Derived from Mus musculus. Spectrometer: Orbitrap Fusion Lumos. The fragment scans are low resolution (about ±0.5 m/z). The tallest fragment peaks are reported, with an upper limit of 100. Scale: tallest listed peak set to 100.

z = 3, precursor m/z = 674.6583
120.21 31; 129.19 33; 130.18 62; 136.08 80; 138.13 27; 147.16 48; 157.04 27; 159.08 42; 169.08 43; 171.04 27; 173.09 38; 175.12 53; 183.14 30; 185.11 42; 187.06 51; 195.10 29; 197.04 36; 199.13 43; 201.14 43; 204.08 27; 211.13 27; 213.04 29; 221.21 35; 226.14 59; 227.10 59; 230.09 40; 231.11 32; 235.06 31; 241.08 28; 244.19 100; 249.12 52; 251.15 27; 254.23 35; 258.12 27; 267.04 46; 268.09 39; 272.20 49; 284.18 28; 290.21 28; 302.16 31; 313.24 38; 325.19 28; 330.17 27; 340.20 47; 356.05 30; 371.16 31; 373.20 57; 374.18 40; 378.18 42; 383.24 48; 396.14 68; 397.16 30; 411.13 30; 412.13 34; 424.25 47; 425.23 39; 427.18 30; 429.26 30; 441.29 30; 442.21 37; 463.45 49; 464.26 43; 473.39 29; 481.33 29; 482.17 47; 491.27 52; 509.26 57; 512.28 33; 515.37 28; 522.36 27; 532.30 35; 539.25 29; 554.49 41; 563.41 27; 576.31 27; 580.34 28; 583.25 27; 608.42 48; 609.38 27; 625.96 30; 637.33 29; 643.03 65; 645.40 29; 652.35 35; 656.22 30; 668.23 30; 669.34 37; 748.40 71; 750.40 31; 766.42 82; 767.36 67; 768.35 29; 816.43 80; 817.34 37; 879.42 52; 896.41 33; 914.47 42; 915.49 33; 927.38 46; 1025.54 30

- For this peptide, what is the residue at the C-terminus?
  Lysine (K)

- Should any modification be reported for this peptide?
  Yes. To report: phosphorylation on S15.

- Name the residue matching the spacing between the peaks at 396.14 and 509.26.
  The gap equals 113.12 and corresponds to leucine or isoleucine (L/I), which has a residue mass of 113.08.

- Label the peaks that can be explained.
  147.16: y1; 244.19: y2; 411.13: y3; 539.25: y4; 652.35: y5; 767.36: y6; 914.47: y7; 267.04: b2; 396.14: b3; 509.26: b4; 766.42: b7; 879.42: b8; 226.14: y2-H2O; 313.24: y3-H3PO4; 441.29: y4-H3PO4; 816.43: y7-H3PO4; 563.41: y9-H2O(2+); 608.42: b5 or y11-H3PO4(2+); 120.21: imm(F); 768.35: y6 13C; 817.34: y7-H3PO4 13C

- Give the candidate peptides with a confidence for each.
  EHELVTGLTQFDLQS(ph)PK
Confidence: very high, 99%